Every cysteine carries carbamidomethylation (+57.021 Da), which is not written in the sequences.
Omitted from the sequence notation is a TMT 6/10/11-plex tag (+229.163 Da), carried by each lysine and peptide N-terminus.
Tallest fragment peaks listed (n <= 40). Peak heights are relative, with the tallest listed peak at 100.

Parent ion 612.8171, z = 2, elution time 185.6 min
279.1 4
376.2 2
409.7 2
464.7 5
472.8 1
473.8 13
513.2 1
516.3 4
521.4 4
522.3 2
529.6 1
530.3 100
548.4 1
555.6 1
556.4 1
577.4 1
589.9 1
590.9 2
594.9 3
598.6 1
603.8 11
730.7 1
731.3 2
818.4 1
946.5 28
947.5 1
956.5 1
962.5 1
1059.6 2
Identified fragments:
mz,ion
279.1,y2 +IF
731.3,b5
946.5,b7 +SQ
603.8,p-H2O++
947.5,b7 isotope
Possible sequences: {"DLGTDSQIF": "near certain, 99%"}
Error: -3.3 ppm | Explained intensity: 23% | Backbone bonds with an ion: 2 of 8 | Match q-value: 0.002 | Protein match: Rab GDP dissociation inhibitor beta (Gdi2, P50399) | Cleavage: one end was not made by the enzyme | Order not shown by the fragments: D1-D5, S6-Q7, I8-F9

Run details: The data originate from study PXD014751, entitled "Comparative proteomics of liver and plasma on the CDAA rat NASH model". The sample material stems from Rattus norvegicus. Sample details: strain: Han Wistar (RjHan:WI); time: 12 weeks on diet; diet: CDAA and CSAA animals mixed in one TMT plex. The peptides result from digestion with trypsin. MS/MS on Orbitrap Fusion Lumos, fragmentation by CID. Fragment tolerance: 0.5 m/z.